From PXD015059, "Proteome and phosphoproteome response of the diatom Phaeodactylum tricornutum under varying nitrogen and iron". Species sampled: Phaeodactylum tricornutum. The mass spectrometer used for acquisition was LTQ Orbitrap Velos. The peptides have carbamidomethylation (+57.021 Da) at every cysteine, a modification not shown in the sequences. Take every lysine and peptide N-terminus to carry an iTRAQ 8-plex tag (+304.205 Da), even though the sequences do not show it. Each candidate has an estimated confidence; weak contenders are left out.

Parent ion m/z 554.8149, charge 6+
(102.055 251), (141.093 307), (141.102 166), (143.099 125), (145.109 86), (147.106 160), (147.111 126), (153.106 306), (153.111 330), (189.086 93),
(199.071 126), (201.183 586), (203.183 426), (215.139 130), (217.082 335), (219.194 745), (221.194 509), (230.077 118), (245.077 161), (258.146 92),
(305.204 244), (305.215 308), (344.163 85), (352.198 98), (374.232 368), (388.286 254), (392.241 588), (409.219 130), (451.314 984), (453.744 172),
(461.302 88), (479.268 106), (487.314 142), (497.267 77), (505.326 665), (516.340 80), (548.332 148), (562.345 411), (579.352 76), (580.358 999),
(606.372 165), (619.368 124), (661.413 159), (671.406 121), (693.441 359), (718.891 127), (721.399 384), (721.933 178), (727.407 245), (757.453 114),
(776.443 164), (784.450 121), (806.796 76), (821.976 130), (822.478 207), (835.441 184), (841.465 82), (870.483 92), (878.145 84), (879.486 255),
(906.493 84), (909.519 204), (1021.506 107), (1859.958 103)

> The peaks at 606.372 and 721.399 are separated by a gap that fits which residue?
Gap 115.027: aspartate (D), residue mass 115.027.

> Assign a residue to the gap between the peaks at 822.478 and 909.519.
Difference 87.041, in line with serine (S) (residue mass 87.032).

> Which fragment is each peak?
immonium E = 102.055, TD-CO internal = 189.086, TD-H2O internal = 199.071, LT internal = 215.139, TD internal = 217.082, DN internal = 230.077, DE internal = 245.077, tag ion = 305.215, b1 = 392.241, y1 = 451.314, b2-H2O = 487.314, b2 = 505.326, DK internal = 548.332, y2-H2O = 562.345, y2 = 580.358, b3 = 606.372, ADK internal = 619.368, DKL internal = 661.413, y6^2 = 671.406, y3 = 693.441, b8-NH3^2 = 718.891, b4 = 721.399, y7^2 = 721.933, b8^2 = 727.407, y8^2 = 757.453, DKLD internal = 776.443, y13^3 = 806.796, y9^2 = 821.976, y4 = 822.478, b5 = 835.441, b10^2 = 841.465, y10-H2O^2 = 870.483, y10^2 = 879.486, y5 = 909.519, b7 = 1021.506

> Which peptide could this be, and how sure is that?
SLTDNADKLDEATKSEIEK
How sure: 99%
Other candidates: nothing close

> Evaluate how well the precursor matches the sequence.
With a calculated m/z of 554.8163, the error comes to -2.6 ppm.

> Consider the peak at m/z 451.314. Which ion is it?
That peak, m/z 451.314, is y1: the last residue (K), charge 1+.

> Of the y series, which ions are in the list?
y1, y2, y3, y4, y5, y6, y7, y8, y9, y10 and y13.

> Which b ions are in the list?
b1, b2, b3, b4, b5, b7, b8 and b10.